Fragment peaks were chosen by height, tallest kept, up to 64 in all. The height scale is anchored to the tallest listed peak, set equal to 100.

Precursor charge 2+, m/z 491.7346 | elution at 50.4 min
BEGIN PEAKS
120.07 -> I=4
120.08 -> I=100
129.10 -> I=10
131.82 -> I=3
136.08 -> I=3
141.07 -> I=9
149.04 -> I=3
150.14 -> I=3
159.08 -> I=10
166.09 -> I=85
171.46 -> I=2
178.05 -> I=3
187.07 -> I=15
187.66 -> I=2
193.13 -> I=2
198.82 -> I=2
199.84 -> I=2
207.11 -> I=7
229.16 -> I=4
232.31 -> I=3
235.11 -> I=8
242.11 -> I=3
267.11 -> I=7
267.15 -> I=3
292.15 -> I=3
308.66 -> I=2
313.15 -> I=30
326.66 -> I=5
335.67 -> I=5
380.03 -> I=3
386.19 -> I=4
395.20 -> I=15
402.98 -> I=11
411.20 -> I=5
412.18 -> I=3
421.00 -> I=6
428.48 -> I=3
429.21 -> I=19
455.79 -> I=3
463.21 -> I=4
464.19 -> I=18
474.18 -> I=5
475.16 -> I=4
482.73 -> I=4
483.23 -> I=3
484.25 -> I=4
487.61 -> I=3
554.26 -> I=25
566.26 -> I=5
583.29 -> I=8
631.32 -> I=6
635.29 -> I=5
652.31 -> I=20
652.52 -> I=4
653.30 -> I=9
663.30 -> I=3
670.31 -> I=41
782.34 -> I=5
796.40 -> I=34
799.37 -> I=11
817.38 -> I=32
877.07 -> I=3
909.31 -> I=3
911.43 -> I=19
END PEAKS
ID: ADKNPGSFF (confidence 0.99)
Modified residues: none
Elemental formula: C45H63N11O14
Mass error: -1.0 ppm
Cleavages seen: 6 of 8
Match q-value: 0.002
Organism: Schizosaccharomyces pombe
Specificity: one end was not made by the enzyme
Peak labels: 120.08 imm. F, 159.08 a2, 166.09 y1, 187.07 b2, 242.11 int. PGS, 292.15 b6(2+), 313.15 y2, 326.66 b7-H2O(2+), 335.67 b7(2+), 411.20 b4-H2O, 412.18 b4-NH3, 429.21 b4, 482.73 prec-H2O(2+), 483.23 prec-NH3(2+), 554.26 y5, 566.26 b6-NH3, 583.29 b6, 652.31 b7-H2O, 670.31 b7, 796.40 y7, 799.37 b8-H2O, 817.38 b8, 911.43 y8

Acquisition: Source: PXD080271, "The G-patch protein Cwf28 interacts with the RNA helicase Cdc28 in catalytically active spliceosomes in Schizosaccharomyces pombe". This sample is of Schizosaccharomyces pombe origin. The sample: strain: h- cwf28-TAP::KanMX4; genotype: Cwf28 C-terminally TAP-tagged; material: tandem affinity purification eluate from cells; treatment: bait: Cwf28-TAP; medium: YE + 5S, 32 °C; extract: tandem affinity purification, tryptic digest. Digestion protease: trypsin. MS instrument: LTQ Orbitrap Elite | fragmentation: HCD.